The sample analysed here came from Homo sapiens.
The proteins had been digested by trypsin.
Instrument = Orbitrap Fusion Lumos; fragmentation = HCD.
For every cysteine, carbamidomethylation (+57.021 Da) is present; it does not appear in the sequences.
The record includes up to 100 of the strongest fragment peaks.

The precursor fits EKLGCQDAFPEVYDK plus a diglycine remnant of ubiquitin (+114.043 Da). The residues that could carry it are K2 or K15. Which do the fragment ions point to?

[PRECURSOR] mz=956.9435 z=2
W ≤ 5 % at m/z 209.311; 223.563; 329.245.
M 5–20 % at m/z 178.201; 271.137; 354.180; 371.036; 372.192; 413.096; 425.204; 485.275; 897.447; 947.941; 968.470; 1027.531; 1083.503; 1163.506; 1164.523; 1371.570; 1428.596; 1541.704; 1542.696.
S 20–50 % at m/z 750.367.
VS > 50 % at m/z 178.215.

The position is K2, as in EK(gg)LGCQDAFPEVYDK. The site that agrees with y3 at 425.204, y6 at 750.367 and y12 at 1428.596 is K2 and not K15.

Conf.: 99%
Identified fragments:
354.180 b2-H2O
372.192 b2
425.204 y3
485.275 b3
750.367 y6
897.447 y7
947.941 precursor-H2O++
968.470 y8
1083.503 y9
1163.506 b9
1371.570 y11
1428.596 y12
1541.704 y13
1542.696 y13 13C